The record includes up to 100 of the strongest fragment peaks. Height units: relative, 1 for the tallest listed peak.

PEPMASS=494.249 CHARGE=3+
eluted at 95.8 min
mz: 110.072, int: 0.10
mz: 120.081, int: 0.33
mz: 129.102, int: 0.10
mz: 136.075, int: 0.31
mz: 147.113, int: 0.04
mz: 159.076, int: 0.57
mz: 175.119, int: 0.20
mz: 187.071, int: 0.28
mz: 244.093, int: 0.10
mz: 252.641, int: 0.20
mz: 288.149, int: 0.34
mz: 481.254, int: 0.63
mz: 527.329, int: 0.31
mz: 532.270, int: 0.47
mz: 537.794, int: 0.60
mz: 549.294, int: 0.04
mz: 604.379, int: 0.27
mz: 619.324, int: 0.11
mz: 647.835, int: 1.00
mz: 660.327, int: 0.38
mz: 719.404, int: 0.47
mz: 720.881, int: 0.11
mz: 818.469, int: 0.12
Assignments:
- y1 +R, 175.119
- y8++, 481.254
- y9++ +L, 537.794
- y10++ +Y, 619.324
- y11++ +G, 647.835
- b2 +DA, 187.071
- b3 +G, 244.093
- a2, 159.076
- imm. Y, 136.075
First choice: DAGYLGMNQVTRR
Match probability: 0.90
Explained intensity: 54%
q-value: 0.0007
Likely co-fragmented peptide: RMPFQVDSTLRK (3+, m/z 493.27): y1 147.113, b2 288.149, b4 532.270, y5 604.379, b5 660.327, y6 719.404, y7 818.469

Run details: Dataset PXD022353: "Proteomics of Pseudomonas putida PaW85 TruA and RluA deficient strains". The sample is from Pseudomonas putida KT2440. Experimental condition: strain: PaW85 (KT2440 isogenic); material: whole cells; genotype: wild type; medium: M9 glucose + casamino acids; time: mid-log phase. Digestion enzyme: trypsin. Analysis was carried out on LTQ Orbitrap XL.